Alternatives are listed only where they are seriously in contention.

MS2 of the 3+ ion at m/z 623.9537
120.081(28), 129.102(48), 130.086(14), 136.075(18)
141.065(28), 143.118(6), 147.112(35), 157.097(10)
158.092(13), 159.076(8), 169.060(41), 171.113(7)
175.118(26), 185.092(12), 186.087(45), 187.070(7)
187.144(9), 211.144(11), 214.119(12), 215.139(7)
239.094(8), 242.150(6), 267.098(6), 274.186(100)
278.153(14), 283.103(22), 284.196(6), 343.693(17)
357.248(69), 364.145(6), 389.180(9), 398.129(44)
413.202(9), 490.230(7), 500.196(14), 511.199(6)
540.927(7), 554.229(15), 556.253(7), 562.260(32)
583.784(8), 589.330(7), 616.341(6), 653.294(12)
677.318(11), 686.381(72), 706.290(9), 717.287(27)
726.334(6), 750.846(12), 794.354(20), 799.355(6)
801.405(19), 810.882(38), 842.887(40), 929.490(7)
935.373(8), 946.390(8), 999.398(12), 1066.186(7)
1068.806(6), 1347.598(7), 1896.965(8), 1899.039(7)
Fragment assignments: 136.08 is immonium Y, 158.09 is a2, 169.06 is b2-NH3, 175.12 is y1, 186.09 is b2, 274.19 is y2, 343.69 is y6++, 413.20 is int. DPSL, 562.26 is y14+++, 589.33 is y5, 677.32 is y11++, 686.38 is y6, 750.85 is y12++, 794.35 is y13++, 801.41 is y7, 810.88 is y14-CH4SO++, 842.89 is y14++, 929.49 is y8
Best match: ANPSM[Oxidation]C[Carbamidomethyl]TYKDPSLDVR (0.99)
Molecular formula: C77H124N22O28S2
Calculated mass: 1868.8397 Da
Precursor mass error: -0.2 ppm
Matched intensity: 46%
Backbone bonds with an ion: 10 of 15
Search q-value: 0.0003
From protein: Chalcone synthase (AXG93_2668s1020, A0A176VBF6)

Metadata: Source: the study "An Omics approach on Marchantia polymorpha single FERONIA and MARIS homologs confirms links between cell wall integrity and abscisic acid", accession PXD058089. Species sampled: Marchantia polymorpha. Conditions of this sample: run type: fraction series; material: thallus with rhizoids; pooled conditions: Tak-1, Tak-2, Mpfer-1, Mpmri-1; extract: strong cation exchange fractionation; fraction: SCX fraction 6. Proteins were subjected to digestion with trypsin. Instrument: Q Exactive Plus, HCD.